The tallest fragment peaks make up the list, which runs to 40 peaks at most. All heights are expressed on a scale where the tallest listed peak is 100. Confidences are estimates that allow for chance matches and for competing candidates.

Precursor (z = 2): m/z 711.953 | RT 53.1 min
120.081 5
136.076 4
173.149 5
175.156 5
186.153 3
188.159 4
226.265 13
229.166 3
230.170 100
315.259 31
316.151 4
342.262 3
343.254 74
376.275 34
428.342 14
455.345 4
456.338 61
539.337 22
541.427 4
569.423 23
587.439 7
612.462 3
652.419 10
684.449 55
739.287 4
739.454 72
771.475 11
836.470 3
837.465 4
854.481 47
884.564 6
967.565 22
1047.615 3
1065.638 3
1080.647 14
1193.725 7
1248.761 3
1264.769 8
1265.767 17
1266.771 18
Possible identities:
#1 (+229.16)-ILIDSIYK(+229.16), probability 0.99
Mods: a TMT 6/10/11-plex tag on the N-terminus and a TMT 6/10/11-plex tag on K8 | Elemental formula: C62[13C]8H117N11[15N]2O17 | Bond coverage: 7 of 7 | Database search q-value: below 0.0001 | From protein: 1-phosphatidylinositol 4,5-bisphosphate phosphodiesterase eta-1 (PLCH1, Q4KWH8) | Location: 64-71 | Taxon: Homo sapiens | Neutral mass: 1421.891 Da | Residues the ladder does not order: none
Annotated peaks: imm Y = 136.076 | tag ion = 230.170 | a(1) = 315.259 | internal IDS = 316.151 | b(1) = 343.254 | y(1) = 376.275 | a(2) = 428.342 | b(2) = 456.338 | y(2) = 539.337 | a(3) = 541.427 | b(3) = 569.423 | y(3) = 652.419 | b(4) = 684.449 | y(4) = 739.454 | b(5) = 771.475 | y(5)-H2O = 836.470 | y(5) = 854.481 | b(6) = 884.564 | y(6) = 967.565 | y(7) = 1080.647

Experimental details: Species of origin: Homo sapiens. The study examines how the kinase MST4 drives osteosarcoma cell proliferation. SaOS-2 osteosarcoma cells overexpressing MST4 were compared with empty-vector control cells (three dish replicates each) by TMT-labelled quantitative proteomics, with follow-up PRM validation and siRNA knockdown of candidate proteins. The sample: strain: SaOS-2; material: osteosarcoma cells; tmt mix: MST4 overexpression and empty vector control, three replicates each. Proteolytic enzyme: trypsin. These are HCD spectra acquired on Orbitrap Fusion.